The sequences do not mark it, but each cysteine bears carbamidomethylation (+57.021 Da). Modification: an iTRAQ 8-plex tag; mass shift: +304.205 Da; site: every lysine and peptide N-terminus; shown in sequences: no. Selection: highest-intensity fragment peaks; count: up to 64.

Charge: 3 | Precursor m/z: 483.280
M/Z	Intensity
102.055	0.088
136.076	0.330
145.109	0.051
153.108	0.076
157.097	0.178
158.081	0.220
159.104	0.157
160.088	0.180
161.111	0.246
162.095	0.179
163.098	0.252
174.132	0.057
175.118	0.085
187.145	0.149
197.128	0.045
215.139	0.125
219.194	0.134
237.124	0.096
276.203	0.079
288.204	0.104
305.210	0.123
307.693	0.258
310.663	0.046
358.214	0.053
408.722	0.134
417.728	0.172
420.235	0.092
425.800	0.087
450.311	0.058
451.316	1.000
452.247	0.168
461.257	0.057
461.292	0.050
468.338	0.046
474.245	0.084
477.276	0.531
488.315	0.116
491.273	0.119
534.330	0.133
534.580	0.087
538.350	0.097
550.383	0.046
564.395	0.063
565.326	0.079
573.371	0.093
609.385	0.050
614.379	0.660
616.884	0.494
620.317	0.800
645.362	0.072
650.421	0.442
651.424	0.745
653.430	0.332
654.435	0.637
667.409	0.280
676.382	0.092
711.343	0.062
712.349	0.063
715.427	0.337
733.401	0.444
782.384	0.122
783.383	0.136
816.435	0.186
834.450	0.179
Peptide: N[Deamidated]AELTYK (confidence 99%)
Modified residues: deamidation on N1 | Elemental formula: C51[13C]14H106N14[15N]2O20 | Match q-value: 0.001 | From protein: Clathrin heavy chain (CHC, B7G4Y3) | Protein positions: 1410-1416 | Protein's organism: Phaeodactylum tricornutum | Stretches of unproven order: none
Matched peaks:
* 451.316 = y1
* 614.379 = y2
* 307.693 = y2²⁺
* 715.427 = y3
* 358.214 = y3²⁺
* 420.235 = b1
* 491.273 = b2
* 620.317 = b3
* 733.401 = b4
* 834.450 = b5
* 474.245 = b2-NH3
* 816.435 = b5-H2O
* 477.276 = parent-H2O³⁺
* 102.055 = imm. E
* 136.076 = imm. Y
* 305.210 = whole tag

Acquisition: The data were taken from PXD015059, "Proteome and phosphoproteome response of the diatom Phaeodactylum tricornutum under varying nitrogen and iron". Source species: Phaeodactylum tricornutum. The proteins underwent trypsin digestion. MS used: LTQ Orbitrap Velos.